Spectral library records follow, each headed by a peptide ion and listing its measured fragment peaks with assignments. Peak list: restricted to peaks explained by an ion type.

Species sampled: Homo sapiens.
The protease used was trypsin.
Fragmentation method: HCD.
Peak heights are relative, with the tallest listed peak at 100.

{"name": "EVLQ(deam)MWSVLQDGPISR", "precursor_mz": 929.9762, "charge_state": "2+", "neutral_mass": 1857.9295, "mass_to_charge": [159.0918, 175.1198, 201.1237, 211.1083, 215.1392, 229.1185, 242.1503, 243.1346, 261.0905, 262.1512, 318.1278, 324.1923, 342.2029, 374.1761, 447.1674, 453.2347, 471.2468, 472.2935, 512.2855, 529.3107, 584.2806, 602.2929, 644.3378, 754.3876, 755.3703, 770.3597, 772.3972, 885.4808, 984.5511, 1071.5813, 1257.6647, 1388.7028], "RelativeIntensity": [4, 7, 21, 5, 3, 18, 7, 21, 4, 14, 4, 12, 7, 7, 3, 10, 8, 12, 5, 100, 3, 3, 21, 3, 8, 4, 21, 42, 14, 37, 20, 10], "ion": ["Imm-W", "y1", "a2", "b2-H2O", "internal LQ(deam)-CO", "b2", "internal LQ", "internal LQ(deam)", "internal Q(deam)M", "y2", "internal MW", "b3-H2O", "b3", "internal LQ(deam)M", "internal Q(deam)MW", "b4-H2O", "b4", "y4", "y5-NH3", "y5", "b5-H2O", "b5", "y6", "y7-H2O", "y7-NH3", "b6-H2O", "y7", "y8", "y9", "y10", "y11", "y12"]}
Probability: 99%

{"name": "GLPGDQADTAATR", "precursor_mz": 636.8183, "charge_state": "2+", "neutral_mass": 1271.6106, "mass_to_charge": [143.1197, 155.0833, 175.1209, 217.0836, 270.1110, 398.1678, 418.2449, 469.2081, 519.2919, 542.7571, 543.2573, 551.7650, 584.2361, 634.3201, 705.3598, 833.4194, 948.4478, 988.4507, 1005.4698, 1102.5211], "RelativeIntensity": [3, 2, 3, 1, 8, 2, 1, 1, 7, 3, 5, 100, 4, 7, 9, 7, 6, 1, 12, 6], "ion": ["a2", "internal PG", "y1", "internal DT", "internal PGD", "internal PGDQ", "y4", "internal PGDQA", "y5", "y11-H2O++", "y11-NH3++", "y11++", "internal PGDQAD", "y6", "y7", "y8", "y9", "y10-NH3", "y10", "y11"]}
Probability: 99%

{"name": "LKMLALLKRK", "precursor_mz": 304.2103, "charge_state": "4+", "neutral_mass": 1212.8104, "mass_to_charge": [129.1026, 130.0876, 242.1867, 272.7006, 320.7334, 329.2425, 345.2307, 364.7609, 373.2277, 413.2972, 414.2840, 431.3097, 486.8243, 544.3966, 728.5168], "RelativeIntensity": [100, 7, 17, 15, 13, 33, 10, 49, 17, 10, 13, 66, 14, 84, 12], "ion": ["y1-H2O", "y1-NH3", "b2", "y4++", "y5-NH3++", "y5++", "a3", "y6++", "b3", "y3-H2O", "y3-NH3", "y3", "y8++", "y4", "y6"]}
Probability: 99%

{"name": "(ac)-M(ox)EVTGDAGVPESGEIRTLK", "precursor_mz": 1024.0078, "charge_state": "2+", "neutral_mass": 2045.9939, "mass_to_charge": [183.1130, 190.0530, 201.1229, 255.0975, 312.1550, 319.0956, 330.1646, 390.1687, 418.1641, 519.2125, 558.2223, 565.3160, 691.2609, 762.3003, 815.4348, 816.5026, 819.3120, 864.9610, 865.4648, 903.5369, 929.4769, 1129.6185, 1228.6976, 1285.7069, 1356.7545, 1471.7705, 1528.7977, 1611.8507, 1629.8469], "RelativeIntensity": [4, 30, 6, 5, 4, 38, 3, 14, 27, 17, 4, 5, 8, 10, 4, 2, 12, 3, 4, 5, 4, 100, 8, 21, 12, 10, 22, 5, 29], "ion": ["internal VT-H2O", "b1", "internal VT", "b2-CH4SO", "internal EVT-H2O", "b2", "internal EVT", "a3", "b3", "b4", "b5-H2O", "y10++", "b6", "b7", "y16++", "y7", "b8", "y17++", "y17++ iso1", "y8", "y18++", "y10", "y11", "y12", "y13", "y14", "y15", "y16-H2O", "y16"]}
Probability: 99%